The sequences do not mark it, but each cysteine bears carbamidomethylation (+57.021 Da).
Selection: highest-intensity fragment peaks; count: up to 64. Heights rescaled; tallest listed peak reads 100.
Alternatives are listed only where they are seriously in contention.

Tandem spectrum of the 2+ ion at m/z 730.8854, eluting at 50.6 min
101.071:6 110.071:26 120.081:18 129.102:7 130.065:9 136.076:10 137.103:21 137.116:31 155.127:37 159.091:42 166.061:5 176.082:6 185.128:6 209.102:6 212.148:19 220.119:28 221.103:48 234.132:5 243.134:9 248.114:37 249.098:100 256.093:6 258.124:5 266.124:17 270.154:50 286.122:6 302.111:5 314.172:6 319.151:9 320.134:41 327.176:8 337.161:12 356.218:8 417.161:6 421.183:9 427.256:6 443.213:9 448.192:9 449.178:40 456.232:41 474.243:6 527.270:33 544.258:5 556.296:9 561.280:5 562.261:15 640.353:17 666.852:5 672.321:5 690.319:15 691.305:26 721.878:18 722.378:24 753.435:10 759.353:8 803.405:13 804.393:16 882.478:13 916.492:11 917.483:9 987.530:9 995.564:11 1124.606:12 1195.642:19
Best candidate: QHAEIEILAWDK[Label:13C(6)15N(2)], 99%
Modified residues: a heavy SILAC label on K12
Formula: C60[13C]6H101N15[15N]2O20
Mass error: +0.8 ppm
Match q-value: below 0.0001
Protein: Mediator of DNA damage checkpoint protein 1 (MDC1, Q14676)
Position in protein: 74-85
Organism: Homo sapiens
Observed mass: 1459.756 Da
Order not fixed by the main ion series: none
Peak labels:
249.098  b2-NH3
270.154  y2
159.091  W immonium
320.134  b3-NH3
456.232  y3
449.178  b4-NH3
248.114  b2-H2O
155.127  y1
527.270  y4
137.116  y1-H2O
110.071  H immonium
691.305  b6-NH3
722.378  p-H2O 2+ 13C
1195.642  y10
721.878  p-H2O 2+
266.124  b2
640.353  y5
804.393  b7-NH3
690.319  b6-H2O
562.261  b5-NH3
803.405  b7-H2O
882.478  y7
1124.606  y9
337.161  b3
995.564  y8
916.492  b8-H2O
753.435  y6
443.213  internal AEIE
987.530  b9-H2O
448.192  b4-H2O
319.151  b3-H2O
243.134  internal EI
356.218  internal IEI
101.071  a1
185.128  internal LA
209.102  internal HA
314.172  internal AEI
427.256  internal EILA
666.852  y11 2+
561.280  b5-H2O
302.111  internal WD
258.124  internal AW

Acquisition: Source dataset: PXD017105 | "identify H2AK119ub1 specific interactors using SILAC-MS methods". Sampled organism(s): Homo sapiens. Sample details: strain: HEK293T; material: nuclear extract pull-down; extract: mononucleosome pull-down, in-gel digest; bait: H2AK119ub1 mononucleosome and unmodified H2A mononucleosome mixed. Digestion enzyme: trypsin. Spectra were acquired by HCD fragmentation; the instrument was Q Exactive.